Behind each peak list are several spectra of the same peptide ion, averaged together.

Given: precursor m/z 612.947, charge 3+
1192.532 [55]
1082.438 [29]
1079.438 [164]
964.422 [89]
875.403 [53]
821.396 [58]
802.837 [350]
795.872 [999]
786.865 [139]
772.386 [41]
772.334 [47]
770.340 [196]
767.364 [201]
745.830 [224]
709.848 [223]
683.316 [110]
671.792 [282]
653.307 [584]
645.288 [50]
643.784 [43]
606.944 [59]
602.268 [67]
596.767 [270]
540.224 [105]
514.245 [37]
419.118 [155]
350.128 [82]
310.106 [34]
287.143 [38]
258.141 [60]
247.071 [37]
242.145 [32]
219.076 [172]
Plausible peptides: {"DMGDLLIDGHSTGFC(+57.02)AK": "confident, 99%"}
Molecular formula: C77H121N21O27S2 | Share of listed intensity explained: 72% | Residues whose order the peaks leave open: D1-M2, G9-H10, T12-K17
Labelled peaks: 795.872 = y15^2; 653.307 = y12^2; 596.767 = y11^2; 709.848 = y13^2; 767.364 = y14^2; 770.340 = y7; 219.076 = a2; 1079.438 = y10; 419.118 = b4; 786.865 = y15-H2O^2; 683.316 = y6; 540.224 = y10^2; 964.422 = y9; 606.944 = p-H2O^3; 1192.532 = y11; 645.288 = b6; 247.071 = b2; 310.106 = int(DGH)

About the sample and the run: The sample is from Zea mays. Tandem mass spectra were obtained by CID.